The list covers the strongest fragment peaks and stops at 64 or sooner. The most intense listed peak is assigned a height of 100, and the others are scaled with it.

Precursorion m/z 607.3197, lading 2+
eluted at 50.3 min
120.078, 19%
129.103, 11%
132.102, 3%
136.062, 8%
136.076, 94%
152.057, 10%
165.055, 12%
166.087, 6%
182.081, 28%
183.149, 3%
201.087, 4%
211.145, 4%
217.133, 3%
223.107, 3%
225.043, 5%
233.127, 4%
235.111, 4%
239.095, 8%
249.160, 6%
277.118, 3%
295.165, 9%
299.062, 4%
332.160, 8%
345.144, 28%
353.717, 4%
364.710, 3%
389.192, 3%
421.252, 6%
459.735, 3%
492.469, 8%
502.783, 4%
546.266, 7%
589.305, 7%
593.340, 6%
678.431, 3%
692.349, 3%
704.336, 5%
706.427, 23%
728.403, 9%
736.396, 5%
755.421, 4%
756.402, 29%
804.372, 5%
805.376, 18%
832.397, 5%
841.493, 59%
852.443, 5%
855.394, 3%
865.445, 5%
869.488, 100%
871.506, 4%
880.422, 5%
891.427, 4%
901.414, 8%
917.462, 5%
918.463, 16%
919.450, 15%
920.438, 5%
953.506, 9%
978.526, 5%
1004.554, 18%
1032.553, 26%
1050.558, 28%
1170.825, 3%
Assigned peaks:
m/z 136.08: imm(Y)
m/z 182.08: y1
m/z 183.15: PI-CO internal
m/z 211.15: PI internal
m/z 233.13: a2
m/z 345.14: y2
m/z 546.27: b4
m/z 593.34: PERPI internal
m/z 706.43: PERPII internal
m/z 728.40: a6
m/z 756.40: b6
m/z 841.49: a7
m/z 869.49: b7
m/z 953.51: y7
m/z 1004.55: a8
m/z 1032.55: b8
m/z 1050.56: y8
Sequence: YPERPIIYY
Probability: 0.99
Elemental formula: C60H84N12O15
Calculated monoisotopic mass: 1212.6179 Da
Error: +5.7 ppm
Matched intensity: 62%
Backbone bonds with an ion: 6 of 8
Protein match: Frizzled-6 (FZD6, O60353)
Protein positions: 229-237
Organism: Homo sapiens

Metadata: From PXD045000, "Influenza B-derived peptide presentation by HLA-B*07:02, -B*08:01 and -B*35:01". In terms of species, the sample is from Homo sapiens. Recorded for this sample: strain: C1R.B*35:01; material: B-lymphoblastoid cells; genotype: transfected with HLA-B*35:01; treatment: uninfected; extract: HLA class I peptides immunopurified with W6/32 antibody; fraction: pool 2. Note that the peptides were measured with no protease digestion. The peptides were measured on Q Exactive.